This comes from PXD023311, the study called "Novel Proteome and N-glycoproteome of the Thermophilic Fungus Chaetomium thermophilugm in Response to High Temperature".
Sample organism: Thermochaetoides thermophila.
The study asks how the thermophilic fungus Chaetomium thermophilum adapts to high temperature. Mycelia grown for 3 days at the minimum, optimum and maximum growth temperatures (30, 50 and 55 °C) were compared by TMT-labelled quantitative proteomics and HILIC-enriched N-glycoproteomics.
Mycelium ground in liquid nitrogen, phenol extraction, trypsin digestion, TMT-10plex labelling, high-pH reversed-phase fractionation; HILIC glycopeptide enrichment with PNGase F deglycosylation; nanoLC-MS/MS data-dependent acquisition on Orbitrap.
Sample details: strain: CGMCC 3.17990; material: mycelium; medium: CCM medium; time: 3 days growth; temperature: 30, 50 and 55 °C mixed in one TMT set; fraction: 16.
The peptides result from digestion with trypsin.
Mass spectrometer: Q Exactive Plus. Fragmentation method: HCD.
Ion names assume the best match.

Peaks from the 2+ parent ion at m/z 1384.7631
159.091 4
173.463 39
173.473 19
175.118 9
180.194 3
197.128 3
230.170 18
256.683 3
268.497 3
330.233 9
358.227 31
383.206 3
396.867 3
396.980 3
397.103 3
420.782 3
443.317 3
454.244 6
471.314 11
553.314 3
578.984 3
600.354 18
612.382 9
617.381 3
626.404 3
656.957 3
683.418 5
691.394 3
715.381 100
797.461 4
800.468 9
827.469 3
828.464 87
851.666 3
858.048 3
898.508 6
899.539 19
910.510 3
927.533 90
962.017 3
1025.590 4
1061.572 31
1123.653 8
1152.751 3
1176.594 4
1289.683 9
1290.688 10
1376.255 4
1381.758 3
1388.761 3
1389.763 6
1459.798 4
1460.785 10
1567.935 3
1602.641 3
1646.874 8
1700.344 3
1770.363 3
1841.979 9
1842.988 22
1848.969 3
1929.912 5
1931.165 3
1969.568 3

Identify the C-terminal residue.
Arginine, symbol R.

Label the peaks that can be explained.
imm W = 159.091; y1 = 175.118; internal VP = 197.128; tag ion = 230.170; a1 = 330.233; b1 = 358.227; internal PVW = 383.206; a2 = 443.317; internal PVWA = 454.244; b2 = 471.314; internal PVWAV = 553.314; b3 = 600.354; y5 = 612.382; y6 = 683.418; b4 = 715.381; y7 = 797.461; a5 = 800.468; b5 = 828.464; y8 = 898.508; a6 = 899.539; b6-NH3 = 910.510; b6 = 927.533; y17-H2O++ = 962.017; y9 = 1061.572; b8 = 1123.653; y10 = 1176.594; y11 = 1289.683; y11 isotope = 1290.688; parent-NH3++ = 1376.255; y12 = 1388.761; y13 = 1459.798; y16 = 1841.979

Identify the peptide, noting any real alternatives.
[TMT6plex]-QLEDLVPVWAVLDYTNAPLVQR
Certainty: high, 99%

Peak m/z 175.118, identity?
The identity of the m/z 175.118 peak is y1: the last residue (R), charge 1+.

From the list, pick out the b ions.
b1, b2, b3, b4, b5, b6 and b8.

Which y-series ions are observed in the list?
y1, y5, y6, y7, y8, y9, y10, y11, y12, y13 and y16.